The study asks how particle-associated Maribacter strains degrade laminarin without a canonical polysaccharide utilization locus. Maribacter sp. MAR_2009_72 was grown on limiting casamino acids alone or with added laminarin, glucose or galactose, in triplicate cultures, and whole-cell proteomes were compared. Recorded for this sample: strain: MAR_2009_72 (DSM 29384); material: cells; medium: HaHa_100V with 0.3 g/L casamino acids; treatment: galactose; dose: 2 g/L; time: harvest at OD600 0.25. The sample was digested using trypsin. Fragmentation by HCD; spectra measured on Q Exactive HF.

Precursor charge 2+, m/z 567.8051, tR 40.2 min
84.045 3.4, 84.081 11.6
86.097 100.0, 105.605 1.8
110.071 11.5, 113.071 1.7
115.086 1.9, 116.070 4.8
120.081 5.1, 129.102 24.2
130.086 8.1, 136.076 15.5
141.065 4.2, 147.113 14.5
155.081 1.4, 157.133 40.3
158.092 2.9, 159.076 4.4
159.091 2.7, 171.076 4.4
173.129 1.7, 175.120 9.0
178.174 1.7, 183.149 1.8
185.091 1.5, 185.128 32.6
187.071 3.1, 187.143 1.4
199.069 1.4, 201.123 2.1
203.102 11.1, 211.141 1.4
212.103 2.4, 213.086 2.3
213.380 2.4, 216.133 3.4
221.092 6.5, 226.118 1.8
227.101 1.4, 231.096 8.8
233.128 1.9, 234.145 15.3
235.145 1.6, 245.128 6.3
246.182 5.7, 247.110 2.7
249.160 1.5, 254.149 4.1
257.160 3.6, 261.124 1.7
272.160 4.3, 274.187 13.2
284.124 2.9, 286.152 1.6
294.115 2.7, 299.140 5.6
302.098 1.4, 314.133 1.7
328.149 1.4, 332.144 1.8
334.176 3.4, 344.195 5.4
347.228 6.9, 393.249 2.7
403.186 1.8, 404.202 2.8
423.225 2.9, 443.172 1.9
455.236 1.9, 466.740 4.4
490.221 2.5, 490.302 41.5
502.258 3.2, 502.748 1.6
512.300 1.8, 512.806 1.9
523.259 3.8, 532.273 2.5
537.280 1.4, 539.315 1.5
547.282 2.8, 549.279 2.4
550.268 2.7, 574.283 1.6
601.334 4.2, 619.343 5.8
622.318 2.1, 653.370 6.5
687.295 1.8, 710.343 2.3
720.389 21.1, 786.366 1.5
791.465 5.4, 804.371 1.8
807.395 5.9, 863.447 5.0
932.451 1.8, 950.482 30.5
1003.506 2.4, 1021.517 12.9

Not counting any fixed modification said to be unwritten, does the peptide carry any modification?
Yes. To report: methylation on E4.

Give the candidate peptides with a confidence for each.
IASE(me)TEPFVK
Estimated probability: 90%
Also possible: n/a

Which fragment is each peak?
84.05,imm. E-H2O
84.08,imm. K-NH3
86.10,imm. L/I
120.08,imm. F
129.10,y1-H2O
130.09,y1-NH3
141.07,internal AS-H2O
147.11,y1
157.13,a2
159.08,internal AS
185.13,b2
203.10,internal SE(me)-CO
213.09,internal SE(me)-H2O
227.10,internal EP
231.10,internal SE(me)
245.13,internal PF
246.18,y2
254.15,b3-H2O
272.16,b3
314.13,internal SE(me)T-H2O
328.15,internal TEP
332.14,internal SE(me)T
344.20,internal PFV
393.25,y3
423.23,y7-H2O^2
466.74,y8-H2O^2
490.30,y4
502.26,y9-H2O^2
502.75,y9-NH3^2
601.33,y5-H2O
619.34,y5
720.39,y6
863.45,y7
950.48,y8
1003.51,y9-H2O
1021.52,y9

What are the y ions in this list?
y1, y2, y3, y4, y5, y6, y7, y8 and y9.